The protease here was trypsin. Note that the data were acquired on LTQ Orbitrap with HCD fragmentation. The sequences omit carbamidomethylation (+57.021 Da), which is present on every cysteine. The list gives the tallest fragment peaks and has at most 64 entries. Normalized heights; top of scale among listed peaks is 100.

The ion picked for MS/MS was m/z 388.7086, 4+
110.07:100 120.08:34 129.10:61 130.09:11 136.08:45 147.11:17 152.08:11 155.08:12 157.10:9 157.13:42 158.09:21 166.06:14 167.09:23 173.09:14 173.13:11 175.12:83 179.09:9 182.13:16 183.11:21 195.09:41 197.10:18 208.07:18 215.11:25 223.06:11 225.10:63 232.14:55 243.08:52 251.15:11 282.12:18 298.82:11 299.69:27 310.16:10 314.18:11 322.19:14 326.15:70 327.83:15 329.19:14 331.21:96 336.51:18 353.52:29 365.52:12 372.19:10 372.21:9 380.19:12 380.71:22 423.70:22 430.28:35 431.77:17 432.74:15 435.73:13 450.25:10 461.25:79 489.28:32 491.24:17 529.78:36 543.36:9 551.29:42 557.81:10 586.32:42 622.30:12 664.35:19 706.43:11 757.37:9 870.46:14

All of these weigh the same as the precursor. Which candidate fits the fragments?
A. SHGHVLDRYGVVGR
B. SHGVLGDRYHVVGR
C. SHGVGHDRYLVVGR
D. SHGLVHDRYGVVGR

Which one? C, SHGVGHDRYLVVGR. For the b and y ions, the match counts are 8 for A, 11 for B, 14 for C and 10 for D.

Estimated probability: 99%
Peak annotations: {"imm(H)": 110.07, "y3": 331.21, "y1": 175.12, "b2": 225.10, "int GV-CO": 129.10, "y2": 232.14, "imm(Y)": 136.08, "y10^2+": 586.32, "int HG": 195.09, "y4": 430.28, "y8^2+": 489.28, "y2-NH3": 215.11, "int HG-CO": 167.09, "b8^2+": 423.70, "y1-NH3": 158.09, "a2": 197.10, "b3": 282.12, "y7^2+": 431.77, "y6": 706.43, "y3-NH3": 314.18, "y9^2+": 557.81, "y9^3+": 372.21, "y5": 543.36, "int GV": 157.10}